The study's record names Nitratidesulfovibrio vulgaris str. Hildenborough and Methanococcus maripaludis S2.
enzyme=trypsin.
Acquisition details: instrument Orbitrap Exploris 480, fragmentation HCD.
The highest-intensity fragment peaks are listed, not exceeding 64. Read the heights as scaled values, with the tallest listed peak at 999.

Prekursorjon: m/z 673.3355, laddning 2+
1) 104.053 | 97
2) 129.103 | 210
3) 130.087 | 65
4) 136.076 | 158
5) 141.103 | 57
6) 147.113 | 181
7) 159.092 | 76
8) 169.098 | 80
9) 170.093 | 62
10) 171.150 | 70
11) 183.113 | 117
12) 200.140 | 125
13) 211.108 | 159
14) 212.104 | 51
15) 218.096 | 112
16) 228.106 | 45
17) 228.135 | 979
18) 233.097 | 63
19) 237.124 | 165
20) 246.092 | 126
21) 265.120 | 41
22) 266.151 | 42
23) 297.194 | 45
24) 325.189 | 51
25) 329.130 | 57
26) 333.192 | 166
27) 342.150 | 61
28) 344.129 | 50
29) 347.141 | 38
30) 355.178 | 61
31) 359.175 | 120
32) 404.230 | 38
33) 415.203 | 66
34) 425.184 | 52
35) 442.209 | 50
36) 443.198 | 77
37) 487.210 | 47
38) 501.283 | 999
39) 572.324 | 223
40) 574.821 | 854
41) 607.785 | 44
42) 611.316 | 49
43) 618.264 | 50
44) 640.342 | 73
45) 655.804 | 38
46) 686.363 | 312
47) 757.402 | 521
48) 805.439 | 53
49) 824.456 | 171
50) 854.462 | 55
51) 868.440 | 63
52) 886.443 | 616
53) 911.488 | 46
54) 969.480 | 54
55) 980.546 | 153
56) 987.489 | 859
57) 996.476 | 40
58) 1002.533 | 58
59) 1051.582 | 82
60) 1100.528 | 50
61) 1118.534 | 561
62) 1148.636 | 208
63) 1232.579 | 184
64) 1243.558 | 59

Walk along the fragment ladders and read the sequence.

Precursor: m/z 673.3355; charge: 2+; neutral mass: 1344.656 Da.

Reading from the C-terminal end, the y series starts at water plus a proton (19.018):
y1 147.113: +128.095 = K
y2 333.192: +186.079 = W
y3 404.230: +71.038 = A
y4 501.283: +97.053 = P
y5 572.324: +71.041 = A
y6 686.363: +114.039 = N
y7 757.402: +71.039 = A
y8 886.443: +129.041 = E
y9 987.489: +101.046 = T
y10 1118.534: +131.045 = M
y11 1232.579: +114.045 = N
Gap from the last y ion to MH+: 113.08 = L/I

The b ions, taken from the N-terminus, build up from a proton (1.007):
b2 228.135: +227.128 = a mass that would fit A + R, or L/I + N, or Q + V
b3 359.175: +131.040 = M

It matches INMTEANAPAWK, which is 1344.650 Da by calculation. Note that the steps do not separate L from I.

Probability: 99%
Annotation: imm M at 104.053; y1-H2O at 129.103; y1-NH3 at 130.087; internal AP-CO at 141.103; y1 at 147.113; imm W at 159.092; internal AP at 169.098; a2 at 200.140; b2-NH3 at 211.108; internal NM-CO at 218.096; b2 at 228.135; internal MT at 233.097; internal NM at 246.092; internal NMT-H2O at 329.130; y2 at 333.192; b3-NH3 at 342.150; internal NMT at 347.141; internal PAW at 355.178; b3 at 359.175; y3 at 404.230; b4-H2O at 442.209; b4-NH3 at 443.198; y4 at 501.283; y5 at 572.324; y11-H2O^2 at 607.785; y6 at 686.363; y7 at 757.402; y8-H2O at 868.440; y8 at 886.443; y9-H2O at 969.480; y9 at 987.489; y10-H2O at 1100.528; y10 at 1118.534; y11 at 1232.579
Likely also present: VVPAGVSLDSFKK, charge 2, m/z 673.89; its peaks: y7 at 824.456; y9 at 980.546; y10 at 1051.582; y11 at 1148.636